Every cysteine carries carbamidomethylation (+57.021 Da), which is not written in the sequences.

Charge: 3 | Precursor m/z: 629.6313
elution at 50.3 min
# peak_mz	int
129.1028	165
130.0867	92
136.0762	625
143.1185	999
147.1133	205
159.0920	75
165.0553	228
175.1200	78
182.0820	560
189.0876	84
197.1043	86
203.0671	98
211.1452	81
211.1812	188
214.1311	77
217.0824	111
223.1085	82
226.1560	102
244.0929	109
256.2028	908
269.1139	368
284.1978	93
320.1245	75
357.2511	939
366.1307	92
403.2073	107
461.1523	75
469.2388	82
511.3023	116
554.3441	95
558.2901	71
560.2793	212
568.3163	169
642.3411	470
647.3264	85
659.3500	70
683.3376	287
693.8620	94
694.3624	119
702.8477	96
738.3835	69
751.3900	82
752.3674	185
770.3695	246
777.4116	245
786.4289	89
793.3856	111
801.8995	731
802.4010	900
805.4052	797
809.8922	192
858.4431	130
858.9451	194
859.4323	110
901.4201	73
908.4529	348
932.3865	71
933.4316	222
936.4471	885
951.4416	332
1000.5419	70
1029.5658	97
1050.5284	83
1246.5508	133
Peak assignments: b(8)+ at 936.4471; b(7)+ at 805.4052; Y immonium at 136.0762; y(1)+ at 182.0820; b(6)+ at 642.3411; y(2)+ at 269.1139; a(8)+ at 908.4529; y(8)+ at 951.4416; internal PKDQVD at 683.3376; a(7)+ at 777.4116; y(8)-H2O+ at 933.4316; b(14)++ at 809.8922; b(5)+ at 511.3023; b(7)++ at 403.2073; b(12)++ at 702.8477; y(3)-H2O+ at 366.1307; b(2)-NH3+ at 197.1043; internal PKDQ at 469.2388; b(2)+ at 214.1311
Match: GRPVTMYMPKDQVDSY (high)
Modifications: none | Chemical formula: C82H127N21O26S2 | Mass error: +1.0 ppm | Matched intensity: 40% | Bond coverage: 8 of 15 | From protein: Echinoderm microtubule-associated protein-like 1 (Eml1, Q05BC3) | Protein positions: 192-207 | Protein's organism: Mus musculus | Precursor neutral mass: 1885.872 Da | Peptide ends: one end was not made by the enzyme | Residues whose order the peaks leave open: G1-R2, P3-T5, P9-Q12, V13-D14

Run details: The sample material stems from Mus musculus. The study maps the proximity interactome of EML1, a gene linked to subcortical heterotopia, and how it changes with the heterotopia-associated T243A mutation. Neuro2A cells expressing BioID-tagged wild-type EML1 or EML1 T243A, or untransfected control cells, were labelled with biotin, and biotinylated proteins were enriched on streptavidin and identified by LC-MS/MS in three independent sets. Neuro2A cells transfected with BioID constructs, biotin (0.05 mM) overnight, lysis, streptavidin bead enrichment, on-bead reduction, alkylation and trypsin digestion, C18 StageTip cleanup, LC-MS/MS on Q Exactive. Conditions of this sample: strain: Neuro2A; material: cells; genotype: BioID-EML1 wild type; treatment: biotin; dose: 0.05 mM; extract: streptavidin pull-down of biotinylated proteins. The protease here was trypsin. Instrument: Q Exactive, HCD.